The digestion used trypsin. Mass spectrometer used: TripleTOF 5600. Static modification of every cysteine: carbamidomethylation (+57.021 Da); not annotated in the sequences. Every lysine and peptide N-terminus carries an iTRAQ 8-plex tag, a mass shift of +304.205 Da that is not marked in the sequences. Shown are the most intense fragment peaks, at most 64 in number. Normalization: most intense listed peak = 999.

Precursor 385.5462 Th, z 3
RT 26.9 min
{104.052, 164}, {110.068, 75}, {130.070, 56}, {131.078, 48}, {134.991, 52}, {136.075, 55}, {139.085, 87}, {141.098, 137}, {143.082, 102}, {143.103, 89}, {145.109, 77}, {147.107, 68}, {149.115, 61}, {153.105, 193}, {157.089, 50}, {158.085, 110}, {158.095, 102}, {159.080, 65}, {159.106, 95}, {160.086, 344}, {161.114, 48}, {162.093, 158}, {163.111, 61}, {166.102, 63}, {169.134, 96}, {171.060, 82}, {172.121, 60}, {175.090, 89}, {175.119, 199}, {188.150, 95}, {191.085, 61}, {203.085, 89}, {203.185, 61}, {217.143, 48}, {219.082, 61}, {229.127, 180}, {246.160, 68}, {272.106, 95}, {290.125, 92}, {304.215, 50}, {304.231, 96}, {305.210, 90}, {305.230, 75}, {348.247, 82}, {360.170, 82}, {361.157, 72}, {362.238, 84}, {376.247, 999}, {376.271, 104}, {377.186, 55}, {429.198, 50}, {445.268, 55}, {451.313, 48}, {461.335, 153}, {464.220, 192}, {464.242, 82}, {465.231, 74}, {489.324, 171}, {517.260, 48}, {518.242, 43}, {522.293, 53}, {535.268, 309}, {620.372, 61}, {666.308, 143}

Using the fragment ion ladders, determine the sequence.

The neutral mass is 1153.617 Da for the 3+ precursor at m/z 385.5462.

Start at 19.018 (water plus a proton) and follow the y series from the C-terminus:
y1 175.119: +156.101 = R
y2 246.160: +71.041 = A
y4 464.220: +218.060 = possibly A + M(+15.99), or M + S
y5 535.268: +71.048 = A
y6 666.308: +131.040 = M
Last y ion to MH+: 488.32 = possibly A + L/I, after taking off the terminal +304.21

b ladder (N-terminus first), start = proton (1.007):
b1 376.247: +375.240 = A with the terminal +304.21
b3 620.372: +244.125 = possibly F + P, or L/I + M

Across the two ladders, b 376.247 to the complement of y 666.308: 113.08 = L/I

These singly charged ions give only part of the sequence: ALMA<gap 218.060>AR. L is written for L/I.

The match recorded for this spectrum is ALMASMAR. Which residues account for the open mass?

SM accounts for the 218.060 gap (calc. 218.073).
Whole peptide: calculated 1153.625 Da, measured 1153.617.

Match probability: 0.99
Matched peaks: 104.052 imm(M); 158.095 y1-NH3; 175.119 y1; 229.127 y2-NH3; 246.160 y2; 305.210 intact tag; 360.170 y3-NH3; 376.247 b1; 461.335 a2; 464.220 y4; 517.260 y5-H2O; 518.242 y5-NH3; 535.268 y5; 620.372 b3; 666.308 y6